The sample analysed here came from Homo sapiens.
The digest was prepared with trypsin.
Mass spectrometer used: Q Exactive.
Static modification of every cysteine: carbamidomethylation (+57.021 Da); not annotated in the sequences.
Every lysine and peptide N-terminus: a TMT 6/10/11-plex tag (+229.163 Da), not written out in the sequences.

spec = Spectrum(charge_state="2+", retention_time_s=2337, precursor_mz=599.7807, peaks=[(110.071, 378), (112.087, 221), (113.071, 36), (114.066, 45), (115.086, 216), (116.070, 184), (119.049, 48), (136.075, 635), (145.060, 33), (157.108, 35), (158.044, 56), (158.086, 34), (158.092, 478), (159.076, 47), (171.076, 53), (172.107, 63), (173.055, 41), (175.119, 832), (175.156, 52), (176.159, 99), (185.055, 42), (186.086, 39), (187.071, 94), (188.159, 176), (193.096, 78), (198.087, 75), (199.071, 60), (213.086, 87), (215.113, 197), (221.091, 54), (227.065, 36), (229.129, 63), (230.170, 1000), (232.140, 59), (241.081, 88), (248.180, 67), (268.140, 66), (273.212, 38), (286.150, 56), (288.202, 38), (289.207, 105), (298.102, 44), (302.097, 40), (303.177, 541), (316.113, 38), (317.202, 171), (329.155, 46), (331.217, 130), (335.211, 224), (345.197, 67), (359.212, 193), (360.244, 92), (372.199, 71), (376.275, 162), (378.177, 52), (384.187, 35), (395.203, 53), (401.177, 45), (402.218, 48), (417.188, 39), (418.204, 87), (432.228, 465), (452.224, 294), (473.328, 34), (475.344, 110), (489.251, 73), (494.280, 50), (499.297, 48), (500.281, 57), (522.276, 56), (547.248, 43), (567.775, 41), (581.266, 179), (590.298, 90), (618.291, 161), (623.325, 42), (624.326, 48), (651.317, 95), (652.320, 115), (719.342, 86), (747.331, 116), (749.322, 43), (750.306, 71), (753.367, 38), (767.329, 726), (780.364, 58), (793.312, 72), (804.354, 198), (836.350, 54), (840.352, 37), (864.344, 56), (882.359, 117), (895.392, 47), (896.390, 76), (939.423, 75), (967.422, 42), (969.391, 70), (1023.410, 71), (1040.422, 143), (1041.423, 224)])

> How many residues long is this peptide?
The peptide is 9 residues long.

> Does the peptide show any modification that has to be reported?
Yes, the peptide is modified: deamidation on N2.

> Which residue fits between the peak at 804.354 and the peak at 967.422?
The separation is 163.068, consistent with tyrosine (Y) at residue mass 163.063.

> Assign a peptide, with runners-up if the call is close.
SN[Deamidated]GEEGYGR
Estimated confidence: 0.99

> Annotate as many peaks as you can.
112.087 is immonium R-NH3; 136.075 is immonium Y; 145.060 is int(N[Deamidated]G-CO); 157.108 is y1-H2O; 158.092 is y1-NH3; 159.076 is int(GE-CO); 173.055 is int(N[Deamidated]G); 175.119 is y1; 187.071 is int(GE); 193.096 is int(GY-CO); 215.113 is y2-NH3; 221.091 is int(GY); 230.170 is intact tag; 232.140 is y2; 289.207 is a1; 298.102 is int(GEE-H2O); 302.097 is int(N[Deamidated]GE); 316.113 is int(GEE); 317.202 is b1; 378.177 is y3-NH3; 395.203 is y3; 432.228 is b2; 452.224 is y4; 489.251 is b3; 581.266 is y5; 590.298 is a4; 618.291 is b4; 719.342 is a5; 747.331 is b5; 749.322 is y7-H2O; 750.306 is y7-NH3; 767.329 is y7; 804.354 is b6; 864.344 is y8-H2O; 882.359 is y8; 939.423 is a7; 967.422 is b7